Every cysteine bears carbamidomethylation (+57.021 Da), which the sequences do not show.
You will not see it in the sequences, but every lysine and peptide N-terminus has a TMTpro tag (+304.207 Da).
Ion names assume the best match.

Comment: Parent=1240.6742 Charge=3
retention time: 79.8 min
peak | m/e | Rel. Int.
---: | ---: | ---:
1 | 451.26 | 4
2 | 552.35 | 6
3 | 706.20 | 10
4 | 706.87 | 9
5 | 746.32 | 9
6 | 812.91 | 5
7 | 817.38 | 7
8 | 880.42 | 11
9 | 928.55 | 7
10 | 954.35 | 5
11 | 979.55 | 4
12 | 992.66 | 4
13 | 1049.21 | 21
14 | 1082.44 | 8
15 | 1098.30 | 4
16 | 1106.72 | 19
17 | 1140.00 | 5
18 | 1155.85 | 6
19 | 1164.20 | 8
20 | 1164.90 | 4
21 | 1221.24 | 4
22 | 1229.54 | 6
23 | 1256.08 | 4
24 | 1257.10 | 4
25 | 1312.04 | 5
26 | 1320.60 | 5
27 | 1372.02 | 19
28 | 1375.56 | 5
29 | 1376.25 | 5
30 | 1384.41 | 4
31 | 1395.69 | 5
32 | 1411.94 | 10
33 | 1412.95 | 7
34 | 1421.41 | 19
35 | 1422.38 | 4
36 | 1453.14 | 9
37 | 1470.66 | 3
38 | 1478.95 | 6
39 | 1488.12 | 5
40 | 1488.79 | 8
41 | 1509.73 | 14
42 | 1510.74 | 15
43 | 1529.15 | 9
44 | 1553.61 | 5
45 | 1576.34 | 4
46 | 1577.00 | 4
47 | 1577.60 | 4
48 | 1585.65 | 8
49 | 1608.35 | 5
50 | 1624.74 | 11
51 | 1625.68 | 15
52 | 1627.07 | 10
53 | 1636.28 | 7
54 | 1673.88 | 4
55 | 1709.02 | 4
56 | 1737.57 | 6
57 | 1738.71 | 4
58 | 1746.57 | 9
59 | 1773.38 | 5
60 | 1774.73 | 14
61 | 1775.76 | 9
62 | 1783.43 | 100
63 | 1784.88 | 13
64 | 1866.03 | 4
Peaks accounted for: y1 at 451.26; y7(2+) at 706.20; y18(3+) at 880.42; b4 at 746.32; b5 at 817.38; b6 at 954.35; b7 at 1082.44; b11 at 1509.73; b12 at 1624.74; b12(2+) at 812.91; b14 at 1866.03; b19(2+) at 1372.02; b20(2+) at 1421.41; b24-17(2+) at 1627.07; b11+i at 1510.74
Best match: ALQEAHQQALDDLQAEEDKVNSLNK
Certainty: firm, 99%
Runners-up: none
PTMs: only the fixed ones
Matched intensity: 26%
Backbone bonds with an ion: 11 of 24
Source protein: Myosin-3 (MYH3, P11055)
Protein positions: 999-1023
Protein's organism: Homo sapiens
Observed mass: 3719.001 Da

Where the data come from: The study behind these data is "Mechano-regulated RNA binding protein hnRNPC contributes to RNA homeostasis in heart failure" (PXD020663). The biological source of the sample is Homo sapiens. Proteins were digested with trypsin. The instrument was Orbitrap Fusion Lumos, and the fragmentation method was CID. Fragments were measured at unit resolution, so match them within 0.5 m/z.